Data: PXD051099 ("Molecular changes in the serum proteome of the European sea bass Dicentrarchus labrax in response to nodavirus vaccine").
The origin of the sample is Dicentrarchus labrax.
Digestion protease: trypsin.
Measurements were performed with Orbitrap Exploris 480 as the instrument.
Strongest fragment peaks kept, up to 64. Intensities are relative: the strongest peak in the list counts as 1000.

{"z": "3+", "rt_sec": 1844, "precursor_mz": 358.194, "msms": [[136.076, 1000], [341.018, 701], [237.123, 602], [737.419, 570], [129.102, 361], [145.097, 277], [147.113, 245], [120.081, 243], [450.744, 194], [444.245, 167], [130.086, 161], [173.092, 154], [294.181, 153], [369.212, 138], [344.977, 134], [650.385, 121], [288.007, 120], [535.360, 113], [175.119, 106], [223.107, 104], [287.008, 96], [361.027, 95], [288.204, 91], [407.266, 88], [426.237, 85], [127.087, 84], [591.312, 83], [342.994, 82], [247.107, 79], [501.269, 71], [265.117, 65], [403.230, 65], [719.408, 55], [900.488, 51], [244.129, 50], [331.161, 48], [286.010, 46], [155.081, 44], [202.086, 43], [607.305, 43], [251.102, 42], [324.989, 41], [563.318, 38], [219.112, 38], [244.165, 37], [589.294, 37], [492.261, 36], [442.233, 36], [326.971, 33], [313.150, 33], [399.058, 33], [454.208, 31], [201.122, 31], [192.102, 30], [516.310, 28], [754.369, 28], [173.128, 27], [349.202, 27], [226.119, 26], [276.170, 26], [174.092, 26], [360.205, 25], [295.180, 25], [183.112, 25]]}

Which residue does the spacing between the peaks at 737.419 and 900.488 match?
Between the peaks lies a gap of 163.069, matching tyrosine (Y), for which the residue mass is 163.063.

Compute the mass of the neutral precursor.
1071.560 Da, found by subtracting 1.00728 from the m/z and multiplying the difference by 3.

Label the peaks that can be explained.
imm. Y = 136.08, internal-TY-CO = 237.12, y6 = 737.42, y1-H2O = 129.10, a2 = 145.10, y1 = 147.11, imm. F = 120.08, y7^2 = 450.74, internal-SDKL = 444.25, y1-NH3 = 130.09, b2 = 173.09, y2 = 294.18, y6^2 = 369.21, y5 = 650.39, y4 = 535.36, internal-YS-CO = 223.11, y3 = 407.27, internal-TY-H2O = 247.11, y8^2 = 501.27, internal-TY = 265.12, y6-H2O = 719.41, y7 = 900.49, internal-DK = 244.13, internal-SDK = 331.16, b2-H2O = 155.08, internal-YS = 251.10, y8-H2O^2 = 492.26, y7-NH3^2 = 442.23, internal-SDK-H2O = 313.15, y2-H2O = 276.17, y6-H2O^2 = 360.21

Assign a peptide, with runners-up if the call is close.
- ATYSDKLFK | 99%

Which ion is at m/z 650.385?
The ion y5 gives the peak at m/z 650.385; it corresponds to the last 5 residues (DKLFK), charge 1+.

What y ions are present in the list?
y1, y2, y3, y4, y5, y6, y7 and y8.

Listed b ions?
b2.